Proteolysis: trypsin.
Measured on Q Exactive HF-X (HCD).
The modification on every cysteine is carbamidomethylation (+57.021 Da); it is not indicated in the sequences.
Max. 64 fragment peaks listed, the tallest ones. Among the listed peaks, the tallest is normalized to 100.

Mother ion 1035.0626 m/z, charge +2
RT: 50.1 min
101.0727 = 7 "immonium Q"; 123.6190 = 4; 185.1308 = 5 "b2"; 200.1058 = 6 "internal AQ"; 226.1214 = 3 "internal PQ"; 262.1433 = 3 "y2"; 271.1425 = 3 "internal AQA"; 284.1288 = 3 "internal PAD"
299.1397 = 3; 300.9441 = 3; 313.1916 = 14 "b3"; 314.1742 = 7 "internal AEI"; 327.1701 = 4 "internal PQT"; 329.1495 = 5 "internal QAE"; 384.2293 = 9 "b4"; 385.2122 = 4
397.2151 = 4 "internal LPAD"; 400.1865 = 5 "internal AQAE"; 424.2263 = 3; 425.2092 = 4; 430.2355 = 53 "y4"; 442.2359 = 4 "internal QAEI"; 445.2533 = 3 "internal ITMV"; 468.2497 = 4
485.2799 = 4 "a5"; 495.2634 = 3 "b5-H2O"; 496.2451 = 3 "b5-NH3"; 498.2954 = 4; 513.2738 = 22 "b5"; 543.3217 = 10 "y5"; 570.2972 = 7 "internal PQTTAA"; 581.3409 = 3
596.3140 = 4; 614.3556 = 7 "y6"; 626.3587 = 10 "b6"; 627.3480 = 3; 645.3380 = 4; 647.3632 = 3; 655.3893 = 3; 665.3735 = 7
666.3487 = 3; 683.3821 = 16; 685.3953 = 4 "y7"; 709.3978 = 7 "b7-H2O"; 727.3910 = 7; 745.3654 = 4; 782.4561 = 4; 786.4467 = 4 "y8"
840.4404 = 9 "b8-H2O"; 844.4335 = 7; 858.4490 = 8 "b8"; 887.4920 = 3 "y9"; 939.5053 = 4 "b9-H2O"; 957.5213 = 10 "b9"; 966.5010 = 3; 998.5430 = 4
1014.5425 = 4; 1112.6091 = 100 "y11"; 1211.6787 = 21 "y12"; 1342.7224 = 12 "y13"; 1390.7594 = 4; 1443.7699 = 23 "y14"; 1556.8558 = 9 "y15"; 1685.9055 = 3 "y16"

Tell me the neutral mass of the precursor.
Evaluating 2 × (m/z − 1.00728) gives 2068.111 Da.

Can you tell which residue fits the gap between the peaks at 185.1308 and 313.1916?
Here the gap is 128.0608, a match for glutamine (Q) with its residue mass of 128.0586.

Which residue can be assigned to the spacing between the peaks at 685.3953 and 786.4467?
Gap: 101.0514 | Match: threonine (T) | Residue mass: 101.0477

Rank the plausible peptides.
1. LAQAEITMVPQTTAALPADK (0.99)

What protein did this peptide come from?
Probable transcriptional regulatory protein MX635_13140 (MX635_13140, A0AAW8RE96, Carnobacterium divergens), residues 196 to 215.

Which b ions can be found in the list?
b2, b3, b4, b5, b6, b8 and b9.

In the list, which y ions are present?
y2, y4, y5, y6, y7, y8, y9, y11, y12, y13, y14, y15 and y16.

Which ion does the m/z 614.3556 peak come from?
m/z 614.3556 is assigned as y6, that is, the last 6 residues (ALPADK), charge 1+.